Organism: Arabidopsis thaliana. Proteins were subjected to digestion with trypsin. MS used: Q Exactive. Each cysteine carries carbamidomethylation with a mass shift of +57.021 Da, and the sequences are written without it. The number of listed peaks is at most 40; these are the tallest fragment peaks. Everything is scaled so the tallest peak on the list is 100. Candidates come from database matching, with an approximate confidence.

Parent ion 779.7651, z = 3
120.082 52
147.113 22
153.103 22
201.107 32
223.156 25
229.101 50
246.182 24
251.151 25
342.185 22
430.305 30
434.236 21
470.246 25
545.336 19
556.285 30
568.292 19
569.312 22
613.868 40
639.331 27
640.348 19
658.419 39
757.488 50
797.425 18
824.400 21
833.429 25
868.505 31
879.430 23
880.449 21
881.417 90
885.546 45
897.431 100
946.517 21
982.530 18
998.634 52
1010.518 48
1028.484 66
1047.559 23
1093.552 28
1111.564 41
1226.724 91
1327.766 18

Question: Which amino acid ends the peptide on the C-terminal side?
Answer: K, that is, lysine.

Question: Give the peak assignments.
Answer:
| m/z | ion |
|---|---|
| 147.113 | y1 +K |
| 246.182 | y2 +V |
| 430.305 | y4 +AI |
| 545.336 | y5 +D |
| 658.419 | y6 +I |
| 757.488 | y7 +V |
| 885.546 | y8 +Q |
| 998.634 | y9 +L |
| 1226.724 | y11 +PM |
| 613.868 | y11^2+ |
| 1327.766 | y12 +T |
| 251.151 | b2 +HI |
| 568.292 | b5 +GM[+15.9949]I |
| 639.331 | b6 +A |
| 897.431 | b10 |
| 1010.518 | b11 +I |
| 1111.564 | b12 +T |
| 556.285 | b12^2+ |
| 868.505 | y8-17 |
| 833.429 | b10-64 |
| 879.430 | b10-18 |
| 946.517 | b11-64 |
| 1047.559 | b12-64 |
| 1093.552 | b12-18 |
| 223.156 | a2 |
| 201.107 | PM-28 internal |
| 229.101 | PM internal |
| 342.185 | PML internal |
| 470.246 | PMLQ internal |
| 569.312 | PMLQV internal |

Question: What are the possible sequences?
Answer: HIGM[+15.9949]IAGGSGITPMLQVIDAIVK [secure, 99%]

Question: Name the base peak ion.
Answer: m/z 897.431 = b10; the first 10 residues (HIGMIAGGSG), charge 1+.

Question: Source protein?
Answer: NADH-cytochrome b5 reductase-like protein (CBR2, P83291), residues 190 to 212.

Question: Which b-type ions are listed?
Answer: b2, b5, b6, b10, b11 and b12.

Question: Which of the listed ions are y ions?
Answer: y1, y2, y4, y5, y6, y7, y8, y9, y11 and y12.